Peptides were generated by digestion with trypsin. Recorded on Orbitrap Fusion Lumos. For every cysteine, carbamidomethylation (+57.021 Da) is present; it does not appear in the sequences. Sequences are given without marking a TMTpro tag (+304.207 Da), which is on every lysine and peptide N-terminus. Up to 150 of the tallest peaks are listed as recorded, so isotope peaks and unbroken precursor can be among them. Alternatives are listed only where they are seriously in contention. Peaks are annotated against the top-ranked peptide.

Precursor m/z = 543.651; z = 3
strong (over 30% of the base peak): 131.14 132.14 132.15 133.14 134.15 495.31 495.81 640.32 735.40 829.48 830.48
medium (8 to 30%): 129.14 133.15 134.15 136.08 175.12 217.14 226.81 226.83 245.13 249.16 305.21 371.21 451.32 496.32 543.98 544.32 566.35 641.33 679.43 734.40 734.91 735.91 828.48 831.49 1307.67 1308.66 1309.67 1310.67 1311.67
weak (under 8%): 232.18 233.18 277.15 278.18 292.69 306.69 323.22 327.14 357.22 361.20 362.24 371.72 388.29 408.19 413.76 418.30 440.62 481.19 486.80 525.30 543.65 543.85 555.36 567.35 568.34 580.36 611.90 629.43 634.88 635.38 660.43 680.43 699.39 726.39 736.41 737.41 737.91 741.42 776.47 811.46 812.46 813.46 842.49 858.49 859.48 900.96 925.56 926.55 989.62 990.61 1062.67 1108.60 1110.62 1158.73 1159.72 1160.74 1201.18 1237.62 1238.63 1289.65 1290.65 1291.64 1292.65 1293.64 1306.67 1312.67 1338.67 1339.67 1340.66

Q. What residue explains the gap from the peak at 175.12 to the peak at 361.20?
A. The gap is 186.08, which matches tryptophan (W), residue mass 186.08.

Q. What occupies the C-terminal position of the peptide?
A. R (arginine).

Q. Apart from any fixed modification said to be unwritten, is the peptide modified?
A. Negative.

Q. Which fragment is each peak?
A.
175.12: y1+
361.20: y2+
989.62: y5+
495.31: y5++
362.24: b1+
525.30: b2+
640.32: b3+
634.88: b6++
776.47: y3-NH3+
486.80: y5-NH3++
543.65: parent+++
629.43: int. PVK
136.08: immonium Y
305.21: intact tag
129.14: reporter ion
131.14: reporter ion
132.14: reporter ion
132.15: reporter ion
133.14: reporter ion
133.15: reporter ion
134.15: reporter ion
134.15: reporter ion
495.81: y5++ iso1
496.32: y5++ iso2
641.33: b3+ iso1
990.61: y5+ iso1

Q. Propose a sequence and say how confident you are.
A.
#1 GYDPVKWR: 90%

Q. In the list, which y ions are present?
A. y1, y2 and y5.

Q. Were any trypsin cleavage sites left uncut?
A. Total missed: 1 (after K6).

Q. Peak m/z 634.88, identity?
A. The peak at m/z 634.88 comes from b6++, that is, the first 6 residues (GYDPVK), charge 2+.